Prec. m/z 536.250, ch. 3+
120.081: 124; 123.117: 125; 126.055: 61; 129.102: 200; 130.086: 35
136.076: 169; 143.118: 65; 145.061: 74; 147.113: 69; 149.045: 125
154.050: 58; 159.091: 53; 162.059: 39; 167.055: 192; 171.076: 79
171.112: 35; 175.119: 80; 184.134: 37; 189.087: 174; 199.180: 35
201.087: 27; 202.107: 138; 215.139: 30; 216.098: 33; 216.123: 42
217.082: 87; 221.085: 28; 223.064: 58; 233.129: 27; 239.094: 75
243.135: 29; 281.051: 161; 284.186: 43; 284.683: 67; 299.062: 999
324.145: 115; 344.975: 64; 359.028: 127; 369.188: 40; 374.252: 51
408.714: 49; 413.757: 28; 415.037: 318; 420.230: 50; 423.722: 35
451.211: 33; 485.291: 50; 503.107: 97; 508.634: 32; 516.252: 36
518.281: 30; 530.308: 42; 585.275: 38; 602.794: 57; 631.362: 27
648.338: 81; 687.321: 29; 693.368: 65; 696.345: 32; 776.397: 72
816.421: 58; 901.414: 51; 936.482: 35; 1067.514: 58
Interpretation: SEWHYQGALDC[Carbamidomethyl]LK (confidence 99%)
Mods: carbamidomethylation on C11 | Chemical formula: C71H103N19O22S | Calculated mass: 1605.7246 Da | Explained intensity: 21% | Backbone bonds with an ion: 7 of 12
Labelled peaks:
120.081: 124 [unknown]; 123.117: 125 [unknown]; 126.055: 61 [unknown]; 129.102: 200 [y1-H2O]; 130.086: 35 [y1-NH3]
136.076: 169 [immonium Y]; 143.118: 65 [unknown]; 145.061: 74 [unknown]; 147.113: 69 [y1]; 149.045: 125 [unknown]
154.050: 58 [unknown]; 159.091: 53 [immonium W]; 162.059: 39 [unknown]; 167.055: 192 [unknown]; 171.076: 79 [unknown]
171.112: 35 [unknown]; 175.119: 80 [unknown]; 184.134: 37 [unknown]; 189.087: 174 [a2]; 199.180: 35 [unknown]
201.087: 27 [unknown]; 202.107: 138 [unknown]; 215.139: 30 [unknown]; 216.098: 33 [unknown]; 216.123: 42 [unknown]
217.082: 87 [b2]; 221.085: 28 [unknown]; 223.064: 58 [unknown]; 233.129: 27 [unknown]; 239.094: 75 [unknown]
243.135: 29 [unknown]; 281.051: 161 [unknown]; 284.186: 43 [unknown]; 284.683: 67 [unknown]; 299.062: 999 [unknown]
324.145: 115 [unknown]; 344.975: 64 [unknown]; 359.028: 127 [unknown]; 369.188: 40 [unknown]; 374.252: 51 [unknown]
408.714: 49 [unknown]; 413.757: 28 [unknown]; 415.037: 318 [unknown]; 420.230: 50 [y3]; 423.722: 35 [unknown]
451.211: 33 [unknown]; 485.291: 50 [unknown]; 503.107: 97 [unknown]; 508.634: 32 [unknown]; 516.252: 36 [unknown]
518.281: 30 [unknown]; 530.308: 42 [unknown]; 585.275: 38 [unknown]; 602.794: 57 [y10 2+]; 631.362: 27 [unknown]
648.338: 81 [y5]; 687.321: 29 [y11-NH3 2+]; 693.368: 65 [unknown]; 696.345: 32 [unknown]; 776.397: 72 [y7]
816.421: 58 [unknown]; 901.414: 51 [unknown]; 936.482: 35 [unknown]; 1067.514: 58 [y9]

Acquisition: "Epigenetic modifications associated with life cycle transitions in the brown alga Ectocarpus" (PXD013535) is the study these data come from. Derived from Ectocarpus siliculosus. Recorded for this sample: strain: Ec32; material: histones from isolated nuclei; extract: acid-extracted histones, SDS-PAGE gel band, protease digest. Proteins were digested with trypsin. Acquisition: HCD on Q Exactive HF-X.